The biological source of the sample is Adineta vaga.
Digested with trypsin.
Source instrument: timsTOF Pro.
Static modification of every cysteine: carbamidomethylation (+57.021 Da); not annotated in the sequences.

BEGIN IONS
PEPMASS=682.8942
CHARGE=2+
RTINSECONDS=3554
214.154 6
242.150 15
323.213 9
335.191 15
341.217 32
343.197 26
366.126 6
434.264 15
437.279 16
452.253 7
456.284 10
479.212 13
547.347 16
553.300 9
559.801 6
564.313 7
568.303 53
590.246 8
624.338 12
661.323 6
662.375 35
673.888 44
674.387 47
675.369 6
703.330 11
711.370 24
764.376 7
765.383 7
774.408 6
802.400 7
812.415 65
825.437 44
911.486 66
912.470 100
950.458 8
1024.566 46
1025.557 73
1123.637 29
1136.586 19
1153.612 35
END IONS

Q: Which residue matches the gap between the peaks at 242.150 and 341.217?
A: Taking the difference yields 99.067, in agreement with valine (V), residue mass 99.068.

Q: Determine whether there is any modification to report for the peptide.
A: No.

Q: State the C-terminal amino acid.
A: K, that is, lysine.

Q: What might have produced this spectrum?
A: QLVIVTSATSAFK
Confidence: 99%

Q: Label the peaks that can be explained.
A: 452.253 = y4, 553.300 = y5, 624.338 = y6, 711.370 = y7, 812.415 = y8, 911.486 = y9, 1024.566 = y10, 1123.637 = y11, 242.150 = b2, 341.217 = b3, 323.213 = b3-H2O, 437.279 = b4-NH3, 214.154 = a2, 673.888 = parent-H2O++, 674.387 = parent-NH3++

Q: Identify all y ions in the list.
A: y4, y5, y6, y7, y8, y9, y10 and y11.

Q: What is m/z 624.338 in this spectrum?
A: The ion at m/z 624.338 is y6, corresponding to the last 6 residues (ATSAFK), charge 1+.

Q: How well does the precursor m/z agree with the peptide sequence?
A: The computed m/z is 682.8928; the error is therefore +2.0 ppm.

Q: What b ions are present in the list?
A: b2 and b3.